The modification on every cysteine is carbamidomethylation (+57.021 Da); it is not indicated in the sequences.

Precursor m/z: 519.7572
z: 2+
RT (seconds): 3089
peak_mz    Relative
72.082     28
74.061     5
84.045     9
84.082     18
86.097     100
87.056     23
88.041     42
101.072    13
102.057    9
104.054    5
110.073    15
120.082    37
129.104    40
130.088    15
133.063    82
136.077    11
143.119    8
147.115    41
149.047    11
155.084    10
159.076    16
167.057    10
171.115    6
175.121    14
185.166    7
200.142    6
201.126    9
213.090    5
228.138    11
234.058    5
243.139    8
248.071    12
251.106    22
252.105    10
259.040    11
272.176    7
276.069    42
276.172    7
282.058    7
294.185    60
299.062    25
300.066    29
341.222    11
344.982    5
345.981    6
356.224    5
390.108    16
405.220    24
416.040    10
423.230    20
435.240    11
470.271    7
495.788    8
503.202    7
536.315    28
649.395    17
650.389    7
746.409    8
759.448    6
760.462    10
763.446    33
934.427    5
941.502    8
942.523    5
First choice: DCNLLEFK [0.99]
Theoretical neutral mass: 1037.4852 Da
Bond coverage: 6 of 7
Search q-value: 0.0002
Assigned peaks: imm E-H2O (84.045), imm K-NH3 (84.082), imm L/I (86.097), imm N (87.056), a1 (88.041), imm E (102.057), imm F (120.082), y1-H2O (129.104), y1-NH3 (130.088), y1 (147.115), internal NL-CO (200.142), internal NL (228.138), internal LE (243.139), a2 (248.071), b2 (276.069), y2-H2O (276.172), y2 (294.185), internal NLL (341.222), internal LLE (356.224), b3 (390.108), y3-H2O (405.220), y3 (423.230), internal NLLE (470.271), b4 (503.202), y4 (536.315), y5 (649.395), y6-NH3 (746.409), y6 (763.446)

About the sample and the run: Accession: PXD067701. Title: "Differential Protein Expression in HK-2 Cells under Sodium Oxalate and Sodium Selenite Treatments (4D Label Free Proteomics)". The biological material was derived from Homo sapiens. Conditions of this sample: strain: HK-2; material: cells. Proteins were subjected to digestion with trypsin. Instrument = Q Exactive; fragmentation = HCD.